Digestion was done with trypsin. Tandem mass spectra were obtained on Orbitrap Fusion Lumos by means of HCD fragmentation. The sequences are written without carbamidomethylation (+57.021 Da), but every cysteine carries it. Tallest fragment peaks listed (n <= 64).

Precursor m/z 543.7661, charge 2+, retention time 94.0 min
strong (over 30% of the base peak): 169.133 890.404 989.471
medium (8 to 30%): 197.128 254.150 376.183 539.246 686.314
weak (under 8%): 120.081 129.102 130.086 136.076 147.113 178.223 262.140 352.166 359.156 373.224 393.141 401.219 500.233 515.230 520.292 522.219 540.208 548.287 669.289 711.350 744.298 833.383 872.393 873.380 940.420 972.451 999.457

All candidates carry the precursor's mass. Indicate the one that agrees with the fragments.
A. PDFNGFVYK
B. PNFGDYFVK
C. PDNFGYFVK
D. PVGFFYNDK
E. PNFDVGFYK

Option D: PVGFFYNDK.

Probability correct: 99%
Matched peaks: 890.404 -> y7, 169.133 -> a2, 989.471 -> y8, 197.128 -> b2, 686.314 -> y5, 539.246 -> y4, 376.183 -> y3, 254.150 -> b3, 833.383 -> y6, 373.224 -> a4, 352.166 -> internal GFF, 262.140 -> y2, 120.081 -> immonium F, 401.219 -> b4, 147.113 -> y1, 129.102 -> y1-H2O, 873.380 -> y7-NH3, 548.287 -> b5, 359.156 -> y3-NH3, 540.208 -> internal FYND, 136.076 -> immonium Y, 520.292 -> a5, 130.086 -> y1-NH3, 522.219 -> y4-NH3, 940.420 -> b8, 515.230 -> internal GFFY, 393.141 -> internal YND, 972.451 -> y8-NH3, 669.289 -> y5-NH3, 872.393 -> y7-H2O, 711.350 -> b6